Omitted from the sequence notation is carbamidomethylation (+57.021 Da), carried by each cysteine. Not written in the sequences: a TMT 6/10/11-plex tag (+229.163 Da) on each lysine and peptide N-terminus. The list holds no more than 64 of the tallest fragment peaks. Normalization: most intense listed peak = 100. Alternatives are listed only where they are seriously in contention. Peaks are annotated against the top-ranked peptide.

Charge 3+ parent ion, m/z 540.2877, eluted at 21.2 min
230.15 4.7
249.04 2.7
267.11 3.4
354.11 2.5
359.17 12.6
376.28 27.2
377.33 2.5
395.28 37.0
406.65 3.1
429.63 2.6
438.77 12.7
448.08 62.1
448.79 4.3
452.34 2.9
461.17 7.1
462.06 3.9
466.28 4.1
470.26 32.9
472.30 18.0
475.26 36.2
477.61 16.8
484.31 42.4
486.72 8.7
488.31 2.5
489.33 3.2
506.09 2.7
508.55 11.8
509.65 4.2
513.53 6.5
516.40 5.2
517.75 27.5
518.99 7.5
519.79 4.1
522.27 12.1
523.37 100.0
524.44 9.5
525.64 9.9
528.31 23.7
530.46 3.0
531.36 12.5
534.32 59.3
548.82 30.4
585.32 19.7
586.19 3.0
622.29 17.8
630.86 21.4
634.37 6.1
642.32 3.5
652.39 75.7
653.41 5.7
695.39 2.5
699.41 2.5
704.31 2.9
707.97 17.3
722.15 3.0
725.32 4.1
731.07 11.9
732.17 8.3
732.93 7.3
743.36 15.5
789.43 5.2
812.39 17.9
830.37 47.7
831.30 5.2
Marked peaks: {"y1": 376.28, "y2": 523.37, "y3": 652.39, "y4": 789.43, "y4²⁺": 395.28, "y5²⁺": 438.77, "y6²⁺": 489.33, "y7²⁺": 517.75, "y9²⁺": 630.86, "b1": 359.17, "b3": 585.32, "b4": 642.32, "b5": 743.36, "b6": 830.37, "b7²⁺": 484.31, "b8²⁺": 548.82, "y3-H2O": 634.37, "b5-H2O": 725.32, "b6-H2O": 812.39, "b7-H2O²⁺": 475.26, "precursor-H2O³⁺": 534.32, "y1 13C": 377.33, "y2 13C": 524.44, "b3 13C": 586.19, "y3 13C": 653.41, "b6 13C": 831.30}
Assignment: EPEGTSHEFK 0.99
Elemental formula: C66[13C]8H113N15[15N]2O23 | Precursor error: +0.5 ppm | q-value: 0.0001 | Protein: Metal-response element-binding transcription factor 2 (MTF2, Q9Y483) | Residues whose order the peaks leave open: P2-E3

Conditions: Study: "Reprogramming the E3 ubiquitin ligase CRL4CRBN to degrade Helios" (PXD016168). The sample analysed here came from Homo sapiens. Sample conditions: run type: fraction series; strain: Jurkat; material: cells; health: T-cell acute lymphoblastic leukemia cell line; time: 4 hours; tmt channels: vehicle (DMSO) x3, ALV1 1 µM, ALV2 1 µM; fraction: 6. Enzymatic digestion was performed using trypsin. Run on Orbitrap Fusion Lumos, fragmented with CID. Fragment m/z values are accurate only to about 0.5.